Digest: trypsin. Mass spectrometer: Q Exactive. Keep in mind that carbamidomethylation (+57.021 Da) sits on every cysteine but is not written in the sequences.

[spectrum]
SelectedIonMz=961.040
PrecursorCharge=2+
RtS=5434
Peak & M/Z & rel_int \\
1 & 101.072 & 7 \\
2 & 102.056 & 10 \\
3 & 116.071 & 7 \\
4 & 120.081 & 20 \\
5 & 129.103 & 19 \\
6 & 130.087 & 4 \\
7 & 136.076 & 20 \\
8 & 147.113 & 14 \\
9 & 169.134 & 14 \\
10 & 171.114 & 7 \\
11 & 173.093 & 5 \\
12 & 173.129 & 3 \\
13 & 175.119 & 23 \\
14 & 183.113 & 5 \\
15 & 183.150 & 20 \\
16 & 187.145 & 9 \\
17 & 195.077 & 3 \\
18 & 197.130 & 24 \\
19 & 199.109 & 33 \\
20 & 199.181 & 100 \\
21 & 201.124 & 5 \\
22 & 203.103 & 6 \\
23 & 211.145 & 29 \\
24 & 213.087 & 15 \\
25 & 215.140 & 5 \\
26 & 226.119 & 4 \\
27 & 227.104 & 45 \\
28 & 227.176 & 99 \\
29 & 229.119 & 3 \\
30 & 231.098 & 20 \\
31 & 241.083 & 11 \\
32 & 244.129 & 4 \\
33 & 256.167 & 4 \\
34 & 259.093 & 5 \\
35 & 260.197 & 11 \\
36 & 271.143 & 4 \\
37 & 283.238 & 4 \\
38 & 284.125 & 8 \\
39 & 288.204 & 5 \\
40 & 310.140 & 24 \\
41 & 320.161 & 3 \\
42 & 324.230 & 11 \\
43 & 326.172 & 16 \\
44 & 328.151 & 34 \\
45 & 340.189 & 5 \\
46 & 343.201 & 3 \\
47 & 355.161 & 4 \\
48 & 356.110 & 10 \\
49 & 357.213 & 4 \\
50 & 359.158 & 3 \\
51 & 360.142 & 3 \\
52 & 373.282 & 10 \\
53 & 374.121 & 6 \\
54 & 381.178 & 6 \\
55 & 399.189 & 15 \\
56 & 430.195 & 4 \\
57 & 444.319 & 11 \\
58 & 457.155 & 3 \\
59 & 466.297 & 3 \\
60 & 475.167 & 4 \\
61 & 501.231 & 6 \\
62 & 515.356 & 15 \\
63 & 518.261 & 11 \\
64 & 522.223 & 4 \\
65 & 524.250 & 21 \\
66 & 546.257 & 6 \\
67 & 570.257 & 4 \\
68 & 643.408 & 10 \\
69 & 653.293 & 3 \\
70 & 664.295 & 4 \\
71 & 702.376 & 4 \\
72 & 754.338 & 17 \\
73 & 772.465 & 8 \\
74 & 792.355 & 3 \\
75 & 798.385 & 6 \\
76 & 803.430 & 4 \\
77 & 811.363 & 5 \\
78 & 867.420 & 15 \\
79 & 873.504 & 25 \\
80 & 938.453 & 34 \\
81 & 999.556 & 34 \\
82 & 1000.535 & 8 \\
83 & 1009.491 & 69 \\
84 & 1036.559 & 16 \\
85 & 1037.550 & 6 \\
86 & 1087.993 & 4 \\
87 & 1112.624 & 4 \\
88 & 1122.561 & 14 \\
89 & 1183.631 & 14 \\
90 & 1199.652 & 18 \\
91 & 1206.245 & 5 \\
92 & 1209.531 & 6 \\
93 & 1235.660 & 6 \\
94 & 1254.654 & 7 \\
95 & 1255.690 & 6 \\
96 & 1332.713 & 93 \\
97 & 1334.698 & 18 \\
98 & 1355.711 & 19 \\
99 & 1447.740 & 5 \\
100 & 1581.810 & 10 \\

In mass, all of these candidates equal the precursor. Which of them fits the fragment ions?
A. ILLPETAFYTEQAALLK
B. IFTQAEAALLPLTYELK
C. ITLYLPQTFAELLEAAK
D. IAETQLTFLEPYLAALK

Answer: A
Matched ions (b and y): 14 for A, 2 for B, 2 for C and 3 for D.

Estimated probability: 99%
What each peak is:
147.113 y1
260.197 y2
373.282 y3
444.319 y4
515.356 y5
643.408 y6
772.465 y7
873.504 y8
1036.559 y9
1183.631 y10
1254.654 y11
1355.711 y12
1581.810 y14
227.176 b2
129.103 y1-H2O
130.087 y1-NH3
199.181 a2
256.167 internal AAL
310.140 internal PET-H2O
320.161 internal TAF
324.230 internal LLP
328.151 internal PET
340.189 internal LPE
359.158 internal TEQ
399.189 internal PETA
430.195 internal TEQA
522.223 internal YTEQ
546.257 internal PETAF
101.072 imm(Q)
102.056 imm(E)
120.081 imm(F)
136.076 imm(Y)
Further peaks fit a co-eluting peptide: LTEEDPLIAALTEGYER (2+, m/z 960.49): y1 175.119, b2 215.140, y5 653.293, y6 754.338, b7 798.385, y7 867.420, y8 938.453, y9 1009.491, y11 1235.660, y12 1332.713, y13 1447.740